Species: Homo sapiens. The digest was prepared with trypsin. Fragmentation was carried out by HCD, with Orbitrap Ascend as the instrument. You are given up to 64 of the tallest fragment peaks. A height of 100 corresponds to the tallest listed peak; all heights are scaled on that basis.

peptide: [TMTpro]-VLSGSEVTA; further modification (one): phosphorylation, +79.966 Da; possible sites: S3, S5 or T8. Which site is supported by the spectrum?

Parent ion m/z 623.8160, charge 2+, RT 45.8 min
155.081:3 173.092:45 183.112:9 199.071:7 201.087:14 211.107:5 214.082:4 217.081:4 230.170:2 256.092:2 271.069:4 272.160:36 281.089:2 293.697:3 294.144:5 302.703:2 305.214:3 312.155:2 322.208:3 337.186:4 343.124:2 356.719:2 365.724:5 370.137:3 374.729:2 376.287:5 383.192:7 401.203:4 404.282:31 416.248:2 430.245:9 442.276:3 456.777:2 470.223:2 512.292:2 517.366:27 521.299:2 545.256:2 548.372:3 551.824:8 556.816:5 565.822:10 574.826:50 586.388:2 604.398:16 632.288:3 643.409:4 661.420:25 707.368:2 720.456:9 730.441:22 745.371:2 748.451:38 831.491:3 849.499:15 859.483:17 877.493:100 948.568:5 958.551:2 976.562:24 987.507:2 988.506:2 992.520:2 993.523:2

Evidence: b5 at 748.451, b6 at 877.493 and b7 at 976.562. Fits T8. Does not fit S5. T8, not S3, is consistent with b4 at 661.420, b5 at 748.451 and b6 at 877.493. The residue carrying it is T8: [TMTpro]-VLSGSEVT[Phospho]A.

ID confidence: firm
Annotated peaks: 173.092 y2-H3PO4 | 199.071 int(SE-H2O) | 217.081 int(SE) | 271.069 y2 | 272.160 y3-H3PO4 | 281.089 int(VT[Phospho]) | 305.214 whole tag | 370.137 y3 | 376.287 a1 | 401.203 y4-H3PO4 | 404.282 b1 | 517.366 b2 | 545.256 y6-H3PO4 | 574.826 precursor-H3PO4(2+) | 586.388 b3-H2O | 604.398 b3 | 632.288 y7-H3PO4 | 643.409 b4-H2O | 661.420 b4 | 720.456 a5 | 730.441 b5-H2O | 745.371 y8-H3PO4 | 748.451 b5 | 849.499 a6 | 859.483 b6-H2O | 877.493 b6 | 948.568 a7 | 958.551 b7-H2O | 976.562 b7